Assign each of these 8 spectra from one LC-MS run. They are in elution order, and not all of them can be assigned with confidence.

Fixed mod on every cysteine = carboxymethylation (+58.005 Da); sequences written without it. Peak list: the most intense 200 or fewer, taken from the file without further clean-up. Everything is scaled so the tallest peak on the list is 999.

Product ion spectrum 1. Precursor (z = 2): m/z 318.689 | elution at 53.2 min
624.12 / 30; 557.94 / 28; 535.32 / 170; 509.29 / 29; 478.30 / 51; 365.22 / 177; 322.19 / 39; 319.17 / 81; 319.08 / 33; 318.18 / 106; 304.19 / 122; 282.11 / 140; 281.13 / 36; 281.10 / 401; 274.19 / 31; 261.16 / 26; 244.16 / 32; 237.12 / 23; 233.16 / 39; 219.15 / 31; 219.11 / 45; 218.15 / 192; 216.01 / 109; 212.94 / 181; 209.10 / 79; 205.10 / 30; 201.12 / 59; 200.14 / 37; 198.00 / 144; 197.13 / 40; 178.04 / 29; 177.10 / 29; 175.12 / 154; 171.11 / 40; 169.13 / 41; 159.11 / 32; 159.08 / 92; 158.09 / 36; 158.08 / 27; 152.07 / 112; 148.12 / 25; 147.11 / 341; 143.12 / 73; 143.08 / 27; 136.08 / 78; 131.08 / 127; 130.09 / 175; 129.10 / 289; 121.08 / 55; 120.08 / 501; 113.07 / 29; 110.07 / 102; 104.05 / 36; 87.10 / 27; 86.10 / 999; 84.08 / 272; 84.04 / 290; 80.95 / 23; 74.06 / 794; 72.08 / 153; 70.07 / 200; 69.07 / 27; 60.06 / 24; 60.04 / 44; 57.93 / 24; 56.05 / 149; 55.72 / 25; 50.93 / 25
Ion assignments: no ion series assigned
Sequence: no peptide assigned
Measured neutral mass: 635.363 Da

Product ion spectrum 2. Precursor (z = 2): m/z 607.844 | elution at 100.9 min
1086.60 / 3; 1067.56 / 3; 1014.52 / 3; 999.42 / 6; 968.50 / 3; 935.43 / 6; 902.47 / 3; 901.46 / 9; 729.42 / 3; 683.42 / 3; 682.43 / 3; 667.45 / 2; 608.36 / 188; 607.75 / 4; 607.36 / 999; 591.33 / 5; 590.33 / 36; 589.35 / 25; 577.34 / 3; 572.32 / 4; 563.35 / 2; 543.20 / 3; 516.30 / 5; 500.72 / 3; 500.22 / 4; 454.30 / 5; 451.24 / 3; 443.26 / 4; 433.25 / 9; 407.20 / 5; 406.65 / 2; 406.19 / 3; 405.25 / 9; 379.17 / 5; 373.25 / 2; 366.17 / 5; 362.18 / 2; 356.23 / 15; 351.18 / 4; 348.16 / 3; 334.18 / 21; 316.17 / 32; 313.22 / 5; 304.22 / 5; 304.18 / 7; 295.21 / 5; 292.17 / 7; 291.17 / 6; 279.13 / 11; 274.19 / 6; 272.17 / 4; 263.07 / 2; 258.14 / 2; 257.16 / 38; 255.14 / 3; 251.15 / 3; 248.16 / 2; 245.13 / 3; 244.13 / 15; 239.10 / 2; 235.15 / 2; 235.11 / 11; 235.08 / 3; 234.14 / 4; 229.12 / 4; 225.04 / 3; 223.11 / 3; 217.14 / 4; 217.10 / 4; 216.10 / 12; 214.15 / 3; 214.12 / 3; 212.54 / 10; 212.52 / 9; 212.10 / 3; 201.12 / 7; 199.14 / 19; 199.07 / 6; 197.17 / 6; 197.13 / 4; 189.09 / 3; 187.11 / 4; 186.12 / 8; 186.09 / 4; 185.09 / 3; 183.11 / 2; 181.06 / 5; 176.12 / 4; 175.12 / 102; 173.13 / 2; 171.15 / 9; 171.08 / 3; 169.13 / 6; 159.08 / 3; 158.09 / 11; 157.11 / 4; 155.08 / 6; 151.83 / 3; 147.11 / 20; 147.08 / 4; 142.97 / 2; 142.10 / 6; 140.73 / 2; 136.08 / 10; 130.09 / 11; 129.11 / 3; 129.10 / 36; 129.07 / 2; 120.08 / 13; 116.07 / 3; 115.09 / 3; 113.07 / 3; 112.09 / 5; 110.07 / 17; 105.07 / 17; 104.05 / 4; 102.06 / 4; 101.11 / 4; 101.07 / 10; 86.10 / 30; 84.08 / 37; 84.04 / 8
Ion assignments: no ion series assigned
Sequence: none found
Measured neutral mass: 1213.673 Da

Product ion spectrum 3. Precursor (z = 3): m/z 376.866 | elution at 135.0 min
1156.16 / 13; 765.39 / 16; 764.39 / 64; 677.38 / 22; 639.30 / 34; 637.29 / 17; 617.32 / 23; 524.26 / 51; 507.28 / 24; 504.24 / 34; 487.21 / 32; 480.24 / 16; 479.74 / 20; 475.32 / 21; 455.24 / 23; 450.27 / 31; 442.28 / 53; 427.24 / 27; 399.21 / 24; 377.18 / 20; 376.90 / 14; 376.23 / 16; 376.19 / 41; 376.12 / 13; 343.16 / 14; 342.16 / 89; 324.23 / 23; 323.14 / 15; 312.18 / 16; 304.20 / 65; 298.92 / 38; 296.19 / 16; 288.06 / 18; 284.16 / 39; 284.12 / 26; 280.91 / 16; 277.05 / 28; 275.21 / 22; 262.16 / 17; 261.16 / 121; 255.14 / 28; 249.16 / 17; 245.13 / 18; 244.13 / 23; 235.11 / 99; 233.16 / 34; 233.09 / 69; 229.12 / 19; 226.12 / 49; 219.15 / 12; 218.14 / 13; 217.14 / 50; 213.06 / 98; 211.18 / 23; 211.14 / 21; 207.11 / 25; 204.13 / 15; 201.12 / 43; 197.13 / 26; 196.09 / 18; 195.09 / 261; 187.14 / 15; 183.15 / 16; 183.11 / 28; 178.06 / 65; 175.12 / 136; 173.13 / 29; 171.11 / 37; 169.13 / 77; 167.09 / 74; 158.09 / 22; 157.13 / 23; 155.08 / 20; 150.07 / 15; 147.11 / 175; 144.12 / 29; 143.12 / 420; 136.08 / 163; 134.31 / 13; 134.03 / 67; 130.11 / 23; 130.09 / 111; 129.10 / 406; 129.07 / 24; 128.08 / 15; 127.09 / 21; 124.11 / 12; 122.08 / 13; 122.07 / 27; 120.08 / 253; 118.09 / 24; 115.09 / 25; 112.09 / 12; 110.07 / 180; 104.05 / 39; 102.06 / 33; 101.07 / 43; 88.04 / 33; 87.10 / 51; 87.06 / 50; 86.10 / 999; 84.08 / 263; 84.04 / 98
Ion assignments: {"147.11": "y1 +K", "261.16": "y2 +N", "504.24": "y4 +QD", "617.32": "y5 +L", "764.39": "y6 +F", "479.74": "y8²⁺ +GH", "171.11": "b2 +GL", "129.10": "y1-H2O", "130.09": "y1-NH3", "244.13": "y2-NH3", "487.21": "y4-NH3", "143.12": "a2", "167.09": "int. GH-CO", "195.09": "int. GH", "342.16": "int. GHF", "455.24": "int. LGHF", "84.04": "imm(Q-NH3)", "84.08": "imm(K-NH3)", "86.10": "imm(L/I)", "87.06": "imm(N)", "88.04": "imm(D)", "101.07": "imm(Q)", "110.07": "imm(H)", "120.08": "imm(F)", "87.10": "imm(L/I) iso1", "130.11": "y1-H2O iso1", "144.12": "a2 iso1", "196.09": "int. GH iso1", "343.16": "int. GHF iso1", "765.39": "y6 iso1"}
Sequence: GLGHFLQDNK
How sure: very likely, 90%
Modifications: none
Chemical formula: C50H77N15O15
Calculated mass: 1127.5724 Da
Intensity explained: 63%
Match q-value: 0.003
Species: Callithrix jacchus
Measured neutral mass: 1127.576 Da
Order taken from the database: G1-L2, G3-H4, Q7-D8

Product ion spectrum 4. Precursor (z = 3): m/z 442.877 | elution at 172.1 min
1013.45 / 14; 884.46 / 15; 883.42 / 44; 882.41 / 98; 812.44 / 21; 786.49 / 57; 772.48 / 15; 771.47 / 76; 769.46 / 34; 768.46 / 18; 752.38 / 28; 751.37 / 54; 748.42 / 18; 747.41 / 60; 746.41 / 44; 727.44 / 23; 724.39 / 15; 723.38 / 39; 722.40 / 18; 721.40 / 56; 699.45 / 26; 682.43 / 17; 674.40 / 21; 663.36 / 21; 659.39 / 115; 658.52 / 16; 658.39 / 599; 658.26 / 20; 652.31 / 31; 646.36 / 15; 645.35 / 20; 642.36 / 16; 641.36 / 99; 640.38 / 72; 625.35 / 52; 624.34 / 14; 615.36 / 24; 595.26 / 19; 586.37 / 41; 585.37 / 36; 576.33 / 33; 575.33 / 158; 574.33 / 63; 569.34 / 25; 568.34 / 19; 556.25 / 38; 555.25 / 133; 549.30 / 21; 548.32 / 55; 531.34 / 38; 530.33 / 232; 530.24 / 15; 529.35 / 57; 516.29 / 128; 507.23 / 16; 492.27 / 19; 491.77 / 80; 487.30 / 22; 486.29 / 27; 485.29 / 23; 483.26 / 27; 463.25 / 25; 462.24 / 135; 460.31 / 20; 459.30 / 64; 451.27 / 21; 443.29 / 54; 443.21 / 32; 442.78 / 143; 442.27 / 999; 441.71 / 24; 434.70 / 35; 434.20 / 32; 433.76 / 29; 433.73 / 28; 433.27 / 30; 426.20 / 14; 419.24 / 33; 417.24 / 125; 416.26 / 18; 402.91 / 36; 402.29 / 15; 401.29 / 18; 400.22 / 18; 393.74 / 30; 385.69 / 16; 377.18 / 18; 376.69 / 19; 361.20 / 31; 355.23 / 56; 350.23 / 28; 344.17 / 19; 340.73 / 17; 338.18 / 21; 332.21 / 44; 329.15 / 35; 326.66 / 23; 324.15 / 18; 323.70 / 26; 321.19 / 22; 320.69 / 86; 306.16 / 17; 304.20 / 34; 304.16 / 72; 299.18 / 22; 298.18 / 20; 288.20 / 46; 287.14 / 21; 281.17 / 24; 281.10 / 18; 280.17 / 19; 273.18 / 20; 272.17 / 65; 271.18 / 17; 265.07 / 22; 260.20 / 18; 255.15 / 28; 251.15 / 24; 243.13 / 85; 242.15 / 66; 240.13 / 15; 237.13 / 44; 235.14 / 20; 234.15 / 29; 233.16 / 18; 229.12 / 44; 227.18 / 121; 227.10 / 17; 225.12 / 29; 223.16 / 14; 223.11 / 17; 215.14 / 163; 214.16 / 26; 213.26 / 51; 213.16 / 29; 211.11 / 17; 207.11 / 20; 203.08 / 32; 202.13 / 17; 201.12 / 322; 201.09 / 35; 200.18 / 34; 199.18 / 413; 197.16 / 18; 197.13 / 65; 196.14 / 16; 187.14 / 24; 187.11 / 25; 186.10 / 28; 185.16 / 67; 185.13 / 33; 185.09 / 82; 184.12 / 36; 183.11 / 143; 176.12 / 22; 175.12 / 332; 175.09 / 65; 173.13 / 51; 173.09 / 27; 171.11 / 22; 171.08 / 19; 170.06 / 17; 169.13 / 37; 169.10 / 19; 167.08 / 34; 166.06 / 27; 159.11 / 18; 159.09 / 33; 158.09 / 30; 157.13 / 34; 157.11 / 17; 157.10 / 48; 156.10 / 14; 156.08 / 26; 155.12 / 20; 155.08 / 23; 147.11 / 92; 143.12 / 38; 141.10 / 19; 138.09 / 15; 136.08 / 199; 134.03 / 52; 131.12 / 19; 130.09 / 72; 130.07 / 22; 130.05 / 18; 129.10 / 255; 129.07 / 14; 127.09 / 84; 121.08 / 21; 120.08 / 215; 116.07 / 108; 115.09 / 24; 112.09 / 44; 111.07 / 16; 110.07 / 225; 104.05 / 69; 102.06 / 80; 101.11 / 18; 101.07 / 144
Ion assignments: {"175.12": "y1 +R", "459.30": "y4 +GVK", "574.33": "y5 +D", "721.40": "y6 +F", "361.20": "y6²⁺", "882.41": "y7 +C", "1013.45": "y8 +M", "507.23": "y8²⁺", "243.13": "b2 +LE", "157.11": "y1-H2O", "158.09": "y1-NH3", "225.12": "b2-H2O", "215.14": "a2", "101.11": "imm(K)", "102.06": "imm(E)", "104.05": "imm(M)", "112.09": "imm(R-NH3)", "120.08": "imm(F)", "121.08": "imm(F) iso1", "176.12": "y1 iso1", "460.31": "y4 iso1", "722.40": "y6 iso1"}
Sequence: LEAMCFDGVKR
How sure: likely, 80%
Measured neutral mass: 1325.609 Da

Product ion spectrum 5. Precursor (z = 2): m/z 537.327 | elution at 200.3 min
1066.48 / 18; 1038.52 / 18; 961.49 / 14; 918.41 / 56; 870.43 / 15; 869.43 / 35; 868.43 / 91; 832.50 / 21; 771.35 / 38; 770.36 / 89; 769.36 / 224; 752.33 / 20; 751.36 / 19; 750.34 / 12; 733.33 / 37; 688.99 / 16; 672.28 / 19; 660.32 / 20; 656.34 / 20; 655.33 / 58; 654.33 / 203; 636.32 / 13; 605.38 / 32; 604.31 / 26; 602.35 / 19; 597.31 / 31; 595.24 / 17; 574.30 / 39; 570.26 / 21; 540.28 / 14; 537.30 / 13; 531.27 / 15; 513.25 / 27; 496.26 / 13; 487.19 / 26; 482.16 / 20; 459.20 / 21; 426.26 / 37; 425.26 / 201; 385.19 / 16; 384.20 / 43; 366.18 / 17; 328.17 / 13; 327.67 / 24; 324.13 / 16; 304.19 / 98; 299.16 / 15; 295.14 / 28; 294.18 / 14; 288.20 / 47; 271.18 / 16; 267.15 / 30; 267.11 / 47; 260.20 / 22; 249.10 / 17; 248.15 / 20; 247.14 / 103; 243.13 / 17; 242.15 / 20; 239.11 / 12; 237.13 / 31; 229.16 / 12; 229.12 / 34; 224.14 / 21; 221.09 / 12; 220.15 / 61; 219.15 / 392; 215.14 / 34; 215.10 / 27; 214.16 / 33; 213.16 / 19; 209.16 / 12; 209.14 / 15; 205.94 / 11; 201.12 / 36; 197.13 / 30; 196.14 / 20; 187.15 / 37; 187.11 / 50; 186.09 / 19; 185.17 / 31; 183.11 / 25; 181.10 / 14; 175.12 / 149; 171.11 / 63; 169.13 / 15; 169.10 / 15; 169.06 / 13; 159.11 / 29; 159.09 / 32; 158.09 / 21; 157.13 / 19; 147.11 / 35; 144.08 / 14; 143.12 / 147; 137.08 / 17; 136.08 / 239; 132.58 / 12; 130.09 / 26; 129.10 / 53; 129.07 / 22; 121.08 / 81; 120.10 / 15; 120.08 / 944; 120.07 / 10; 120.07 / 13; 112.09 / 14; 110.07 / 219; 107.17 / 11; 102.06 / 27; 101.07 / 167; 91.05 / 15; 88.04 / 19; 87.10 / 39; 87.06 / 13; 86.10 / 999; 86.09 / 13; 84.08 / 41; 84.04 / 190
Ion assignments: no ion series assigned
Sequence: unassigned
Measured neutral mass: 1072.639 Da
Seems to contain ions of: VFFVHEGYQGLVDGGDHIR, charge 4, m/z 537.02; its peaks: y1 175.12, b2 247.14, y2 288.20, y3 425.26, y5 597.31, y6 654.33, y7 769.36, y8 868.43

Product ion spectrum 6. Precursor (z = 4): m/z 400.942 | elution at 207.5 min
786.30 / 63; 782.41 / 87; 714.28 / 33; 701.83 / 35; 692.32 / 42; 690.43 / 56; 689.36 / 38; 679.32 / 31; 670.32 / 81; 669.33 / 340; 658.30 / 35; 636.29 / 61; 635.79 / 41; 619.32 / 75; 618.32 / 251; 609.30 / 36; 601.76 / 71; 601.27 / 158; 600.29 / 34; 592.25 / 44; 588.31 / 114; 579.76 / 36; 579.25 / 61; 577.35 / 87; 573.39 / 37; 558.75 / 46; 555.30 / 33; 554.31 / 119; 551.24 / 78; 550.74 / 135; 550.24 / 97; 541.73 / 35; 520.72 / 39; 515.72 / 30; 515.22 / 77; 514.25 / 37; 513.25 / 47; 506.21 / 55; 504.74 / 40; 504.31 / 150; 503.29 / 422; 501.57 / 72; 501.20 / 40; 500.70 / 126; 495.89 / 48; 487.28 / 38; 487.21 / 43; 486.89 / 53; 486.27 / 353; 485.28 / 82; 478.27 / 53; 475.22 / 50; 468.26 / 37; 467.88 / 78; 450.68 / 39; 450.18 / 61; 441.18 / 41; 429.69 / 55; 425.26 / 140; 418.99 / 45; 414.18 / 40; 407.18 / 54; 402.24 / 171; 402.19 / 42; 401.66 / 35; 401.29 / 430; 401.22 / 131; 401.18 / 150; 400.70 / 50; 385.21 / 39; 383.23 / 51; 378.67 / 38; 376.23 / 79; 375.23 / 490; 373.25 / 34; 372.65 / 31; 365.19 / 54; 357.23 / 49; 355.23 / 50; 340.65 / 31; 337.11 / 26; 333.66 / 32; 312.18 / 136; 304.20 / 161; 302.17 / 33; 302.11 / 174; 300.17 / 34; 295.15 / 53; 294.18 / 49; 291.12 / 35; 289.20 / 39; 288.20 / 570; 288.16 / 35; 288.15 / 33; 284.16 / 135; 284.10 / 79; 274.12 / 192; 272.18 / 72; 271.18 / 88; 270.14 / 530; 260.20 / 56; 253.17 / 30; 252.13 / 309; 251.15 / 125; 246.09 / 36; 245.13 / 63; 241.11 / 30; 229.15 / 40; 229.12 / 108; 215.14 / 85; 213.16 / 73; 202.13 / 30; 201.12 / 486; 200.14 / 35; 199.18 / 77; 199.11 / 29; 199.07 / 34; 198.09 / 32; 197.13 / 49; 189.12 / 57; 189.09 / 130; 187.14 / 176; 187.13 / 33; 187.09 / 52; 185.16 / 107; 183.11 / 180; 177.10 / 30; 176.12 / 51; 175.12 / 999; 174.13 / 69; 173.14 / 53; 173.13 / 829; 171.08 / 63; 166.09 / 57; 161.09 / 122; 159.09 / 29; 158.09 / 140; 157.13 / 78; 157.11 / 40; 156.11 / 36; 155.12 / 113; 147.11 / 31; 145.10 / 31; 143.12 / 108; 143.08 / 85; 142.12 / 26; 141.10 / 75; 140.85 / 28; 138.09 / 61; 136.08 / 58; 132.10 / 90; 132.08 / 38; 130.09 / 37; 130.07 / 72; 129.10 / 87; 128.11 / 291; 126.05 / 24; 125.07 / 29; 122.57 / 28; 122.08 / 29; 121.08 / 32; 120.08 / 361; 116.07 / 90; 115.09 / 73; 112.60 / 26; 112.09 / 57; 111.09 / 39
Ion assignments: no ion series assigned
Sequence: no confident match
Measured neutral mass: 1599.739 Da

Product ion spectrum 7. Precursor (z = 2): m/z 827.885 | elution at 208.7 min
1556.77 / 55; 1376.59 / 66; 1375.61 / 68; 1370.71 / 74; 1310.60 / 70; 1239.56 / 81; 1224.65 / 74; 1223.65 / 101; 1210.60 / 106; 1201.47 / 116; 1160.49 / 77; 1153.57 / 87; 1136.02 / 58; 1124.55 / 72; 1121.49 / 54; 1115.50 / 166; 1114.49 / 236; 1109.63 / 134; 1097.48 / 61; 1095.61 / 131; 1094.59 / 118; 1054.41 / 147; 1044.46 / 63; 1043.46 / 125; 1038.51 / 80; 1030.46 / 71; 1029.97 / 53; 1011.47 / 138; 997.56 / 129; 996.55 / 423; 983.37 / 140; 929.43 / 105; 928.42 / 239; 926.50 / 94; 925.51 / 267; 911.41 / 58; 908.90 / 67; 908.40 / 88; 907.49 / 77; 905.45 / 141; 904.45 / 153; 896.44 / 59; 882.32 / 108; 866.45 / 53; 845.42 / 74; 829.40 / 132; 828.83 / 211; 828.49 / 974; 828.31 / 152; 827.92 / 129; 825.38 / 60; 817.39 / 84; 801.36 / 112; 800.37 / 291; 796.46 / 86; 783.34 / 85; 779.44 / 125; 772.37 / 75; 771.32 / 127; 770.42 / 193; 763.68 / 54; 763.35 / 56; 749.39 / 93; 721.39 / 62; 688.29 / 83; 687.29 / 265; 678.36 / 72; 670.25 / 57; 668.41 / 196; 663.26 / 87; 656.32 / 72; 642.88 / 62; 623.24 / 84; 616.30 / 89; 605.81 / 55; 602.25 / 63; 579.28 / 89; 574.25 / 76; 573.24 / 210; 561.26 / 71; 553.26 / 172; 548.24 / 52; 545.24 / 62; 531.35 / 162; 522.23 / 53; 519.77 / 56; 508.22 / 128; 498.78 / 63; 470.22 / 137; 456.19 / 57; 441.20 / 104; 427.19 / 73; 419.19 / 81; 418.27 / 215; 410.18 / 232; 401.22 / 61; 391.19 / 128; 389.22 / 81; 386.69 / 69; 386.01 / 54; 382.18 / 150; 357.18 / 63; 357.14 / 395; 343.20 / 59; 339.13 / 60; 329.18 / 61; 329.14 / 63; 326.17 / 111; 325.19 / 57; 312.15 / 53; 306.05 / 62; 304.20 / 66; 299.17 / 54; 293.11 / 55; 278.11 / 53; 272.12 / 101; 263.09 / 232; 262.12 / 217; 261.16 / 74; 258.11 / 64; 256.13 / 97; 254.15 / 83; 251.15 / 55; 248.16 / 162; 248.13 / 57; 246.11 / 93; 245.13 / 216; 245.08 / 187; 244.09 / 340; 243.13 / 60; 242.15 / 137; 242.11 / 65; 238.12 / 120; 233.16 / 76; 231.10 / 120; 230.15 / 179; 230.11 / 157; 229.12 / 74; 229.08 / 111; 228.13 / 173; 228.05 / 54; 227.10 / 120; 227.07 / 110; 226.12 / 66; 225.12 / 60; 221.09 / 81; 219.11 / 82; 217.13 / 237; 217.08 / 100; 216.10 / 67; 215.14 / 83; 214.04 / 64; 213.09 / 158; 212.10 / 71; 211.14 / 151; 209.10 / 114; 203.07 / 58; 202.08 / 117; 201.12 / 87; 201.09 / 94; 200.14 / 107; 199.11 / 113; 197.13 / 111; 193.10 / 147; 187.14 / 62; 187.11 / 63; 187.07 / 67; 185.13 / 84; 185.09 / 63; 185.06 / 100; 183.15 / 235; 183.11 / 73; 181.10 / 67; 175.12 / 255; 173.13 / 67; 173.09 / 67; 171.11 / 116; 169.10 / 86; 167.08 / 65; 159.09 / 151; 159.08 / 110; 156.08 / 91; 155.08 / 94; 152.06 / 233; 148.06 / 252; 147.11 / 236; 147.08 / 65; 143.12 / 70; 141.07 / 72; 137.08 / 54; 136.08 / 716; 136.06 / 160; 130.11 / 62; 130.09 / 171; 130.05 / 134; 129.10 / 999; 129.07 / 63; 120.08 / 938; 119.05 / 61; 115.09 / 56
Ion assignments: no ion series assigned
Sequence: no peptide assigned
Measured neutral mass: 1653.755 Da

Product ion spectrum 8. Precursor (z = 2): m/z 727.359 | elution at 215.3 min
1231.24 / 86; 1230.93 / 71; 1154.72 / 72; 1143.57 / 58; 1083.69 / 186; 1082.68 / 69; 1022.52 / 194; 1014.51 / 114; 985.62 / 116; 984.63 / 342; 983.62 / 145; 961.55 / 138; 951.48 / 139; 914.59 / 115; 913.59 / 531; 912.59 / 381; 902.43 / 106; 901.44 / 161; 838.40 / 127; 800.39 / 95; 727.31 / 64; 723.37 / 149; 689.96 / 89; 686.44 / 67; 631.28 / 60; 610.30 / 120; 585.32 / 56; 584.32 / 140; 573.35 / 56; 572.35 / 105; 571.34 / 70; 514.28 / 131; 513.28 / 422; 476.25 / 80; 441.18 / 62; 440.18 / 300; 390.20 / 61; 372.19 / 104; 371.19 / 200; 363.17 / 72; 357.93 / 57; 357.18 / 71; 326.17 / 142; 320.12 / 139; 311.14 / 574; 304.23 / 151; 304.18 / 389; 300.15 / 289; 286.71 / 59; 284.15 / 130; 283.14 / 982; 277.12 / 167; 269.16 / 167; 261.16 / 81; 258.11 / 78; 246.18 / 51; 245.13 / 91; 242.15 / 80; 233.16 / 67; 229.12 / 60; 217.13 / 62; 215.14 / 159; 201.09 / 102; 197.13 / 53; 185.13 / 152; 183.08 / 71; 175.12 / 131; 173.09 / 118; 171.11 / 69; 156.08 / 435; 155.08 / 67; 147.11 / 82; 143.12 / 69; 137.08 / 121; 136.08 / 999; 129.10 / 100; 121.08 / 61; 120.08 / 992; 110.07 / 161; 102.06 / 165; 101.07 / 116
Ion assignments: no ion series assigned
Sequence: unidentified
Measured neutral mass: 1452.703 Da

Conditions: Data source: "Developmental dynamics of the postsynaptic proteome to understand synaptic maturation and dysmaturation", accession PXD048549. Species in the dataset: Callithrix jacchus and Mus musculus. Postsynaptic density purified by differential and sucrose gradient centrifugation; reduction, carboxymethylation, desalting, trypsin digestion; nano-LC C18 250 min gradient on Q Exactive HF-X, positive mode, top-10 data-dependent acquisition, label-free quantification. The sample: health: normal; time: adult; extract: postsynaptic density fraction. Digestion enzyme: trypsin. The mass spectrometer used was Q Exactive HF-X, with HCD as the fragmentation method.